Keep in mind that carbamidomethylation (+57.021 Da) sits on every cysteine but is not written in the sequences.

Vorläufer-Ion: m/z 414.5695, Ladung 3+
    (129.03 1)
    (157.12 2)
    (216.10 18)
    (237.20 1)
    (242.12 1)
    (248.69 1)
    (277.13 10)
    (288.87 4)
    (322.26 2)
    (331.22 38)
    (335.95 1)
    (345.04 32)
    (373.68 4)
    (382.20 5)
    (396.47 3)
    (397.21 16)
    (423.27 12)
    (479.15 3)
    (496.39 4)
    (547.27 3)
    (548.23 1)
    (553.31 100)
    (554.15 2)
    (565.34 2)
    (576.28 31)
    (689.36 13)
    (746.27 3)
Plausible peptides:
* VHLEPIGVYSK, probability 99%
Calculated mass: 1240.6816 Da | Error: +4.1 ppm | Explained intensity: 78% | Cleavages seen: 4 of 10 | Source protein: Lipoprotein (lp_2350, F9UQQ2) | Taxon: Lactiplantibacillus plantarum | Order not fixed by the main ion series: V1-E4, G7-V8, Y9-K11
Ions assigned:
553.31 → y5
345.04 → b6(2+)
576.28 → b5
216.10 → y2-H2O
397.21 → y3
689.36 → b6
423.27 → b8(2+)
277.13 → y5(2+)
382.20 → y7(2+)
288.87 → b5(2+)
322.26 → a3
554.15 → y5 13C

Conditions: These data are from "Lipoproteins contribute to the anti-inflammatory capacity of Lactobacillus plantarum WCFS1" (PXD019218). This sample is of Lactiplantibacillus plantarum WCFS1 origin. Lactobacillus plantarum WCFS1 wild type and its lgt (prolipoprotein diacylglyceryl transferase) deletion mutant were compared by proteomics of culture supernatant proteins. The aim was to see how loss of lipoprotein acylation changes the secreted proteins, including release of lipoproteins. Sample details: strain: WCFS1; material: culture supernatant proteins; medium: chemically defined medium; extract: TCA precipitation, SDS-PAGE gel slices; genotype: lgt deletion mutant; fraction: gel slice 5. The proteins underwent trypsin digestion. Fragmentation was carried out by CID, with LTQ Orbitrap as the instrument. Fragments were measured at unit resolution, so match them within 0.5 m/z.